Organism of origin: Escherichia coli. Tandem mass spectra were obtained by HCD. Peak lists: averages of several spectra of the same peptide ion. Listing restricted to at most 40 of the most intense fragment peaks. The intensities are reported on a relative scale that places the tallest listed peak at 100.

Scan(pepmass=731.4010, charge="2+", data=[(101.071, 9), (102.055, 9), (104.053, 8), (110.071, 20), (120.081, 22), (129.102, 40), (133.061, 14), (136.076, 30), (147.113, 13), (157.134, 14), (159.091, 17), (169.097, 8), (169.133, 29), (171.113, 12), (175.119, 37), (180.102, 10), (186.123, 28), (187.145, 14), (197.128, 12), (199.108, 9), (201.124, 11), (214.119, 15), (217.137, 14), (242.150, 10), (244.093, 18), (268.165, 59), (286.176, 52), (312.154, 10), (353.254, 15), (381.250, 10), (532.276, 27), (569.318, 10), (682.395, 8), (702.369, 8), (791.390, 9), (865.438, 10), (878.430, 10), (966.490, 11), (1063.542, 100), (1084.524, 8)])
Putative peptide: LATLPTYE(me)EAIAR
Estimated confidence: 50%
Other candidates: LATLPTYEE(me)AIAR [50%]
The peaks do not settle the modification site.
Labelled peaks, assuming the first:
y9	1063.542
b3-H2O	268.165
b3	286.176
y1	175.119
imm. Y	136.076
y9²⁺	532.276
a2	157.134
internal-PT-CO	171.113
y8	966.490
b4-H2O	381.250
y7	865.438
imm. E	102.055
internal-PT	199.108